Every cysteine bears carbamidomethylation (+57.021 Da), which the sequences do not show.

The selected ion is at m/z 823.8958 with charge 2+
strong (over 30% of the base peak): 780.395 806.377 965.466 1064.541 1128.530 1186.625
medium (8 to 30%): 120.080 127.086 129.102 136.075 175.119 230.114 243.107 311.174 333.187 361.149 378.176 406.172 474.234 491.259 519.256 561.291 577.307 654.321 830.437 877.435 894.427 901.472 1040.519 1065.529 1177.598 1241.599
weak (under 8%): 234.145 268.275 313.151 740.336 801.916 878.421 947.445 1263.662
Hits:
  AGGGYLYATTDLAAM[+15.9949]R	fairly high
Modified residues: oxidation on M15
Molecular formula: C71H111N19O24S
Calculated mass: 1645.7770 Da
Intensity explained: 46%
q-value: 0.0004
From protein: Arginine--tRNA ligase (argS, Q9HUC8)
Neutral mass: 1645.777 Da
Interpreted peaks: 136.08 -> imm Y | 175.12 -> y1+ | 243.11 -> b4+ | 378.18 -> a5+ | 406.17 -> b5+ | 474.23 -> y9-H2O++ | 491.26 -> a6+ | 519.26 -> b6+ | 577.31 -> y5+ | 830.44 -> y8-CH4SO+ | 894.43 -> y8+ | 901.47 -> y9-CH4SO+ | 947.45 -> y9-H2O+ | 965.47 -> y9+ | 1128.53 -> y10+ | 1241.60 -> y11+

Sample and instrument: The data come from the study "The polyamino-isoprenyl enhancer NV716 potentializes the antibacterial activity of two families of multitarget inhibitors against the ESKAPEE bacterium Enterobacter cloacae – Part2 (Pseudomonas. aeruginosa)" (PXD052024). The sample derives from Pseudomonas aeruginosa BWHPSA046. Recorded for this sample: strain: PAO1; material: total cell lysate; extract: streptavidin enrichment of desthiobiotin-clicked proteins. Digestion protease: trypsin. What were the spectra measured on? Q Exactive Plus. Charge deconvolution was applied to those fragments whose charge was readable.